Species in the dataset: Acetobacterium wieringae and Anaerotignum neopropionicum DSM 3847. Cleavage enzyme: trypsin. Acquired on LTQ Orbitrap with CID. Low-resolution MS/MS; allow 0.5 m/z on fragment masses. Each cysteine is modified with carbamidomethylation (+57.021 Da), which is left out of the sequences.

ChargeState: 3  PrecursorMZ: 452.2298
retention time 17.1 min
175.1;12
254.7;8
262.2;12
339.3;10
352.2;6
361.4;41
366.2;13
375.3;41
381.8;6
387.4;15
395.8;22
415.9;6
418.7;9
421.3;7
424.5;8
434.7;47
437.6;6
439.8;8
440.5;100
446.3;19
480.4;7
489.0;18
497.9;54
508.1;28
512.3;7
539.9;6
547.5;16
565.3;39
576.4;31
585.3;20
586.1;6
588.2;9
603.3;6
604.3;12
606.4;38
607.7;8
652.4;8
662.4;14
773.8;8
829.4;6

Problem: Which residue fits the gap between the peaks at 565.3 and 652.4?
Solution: The separation is 87.1, consistent with serine (S) at residue mass 87.0.

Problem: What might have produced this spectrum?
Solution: GQKYEPSGFVSR [99%]

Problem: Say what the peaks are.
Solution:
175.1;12 y1
254.7;8 y4^2
262.2;12 y2
339.3;10 unknown
352.2;6 b6^2
361.4;41 y3
366.2;13 y7-H2O^2
375.3;41 y7^2
381.8;6 unknown
387.4;15 unknown
395.8;22 b7^2
415.9;6 unknown
418.7;9 unknown
421.3;7 unknown
424.5;8 b8^2
434.7;47 unknown
437.6;6 unknown
439.8;8 y8^2
440.5;100 unknown
446.3;19 precursor-H2O^3
480.4;7 unknown
489.0;18 b9-H2O^2
497.9;54 b9^2
508.1;28 y4
512.3;7 y9-H2O^2
539.9;6 unknown
547.5;16 b10^2
565.3;39 y5
576.4;31 y10-H2O^2
585.3;20 y10^2
586.1;6 unknown
588.2;9 b5-H2O
603.3;6 unknown
604.3;12 unknown
606.4;38 b5
607.7;8 unknown
652.4;8 y6
662.4;14 unknown
773.8;8 unknown
829.4;6 b8-H2O

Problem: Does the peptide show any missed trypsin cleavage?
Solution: 1 missed, following K3.

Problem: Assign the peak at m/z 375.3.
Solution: The peak at m/z 375.3 is the ion y7^2, which here means the last 7 residues (PSGFVSR), charge 2+.

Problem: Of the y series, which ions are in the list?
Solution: y1, y2, y3, y4, y5, y6, y7, y8 and y10.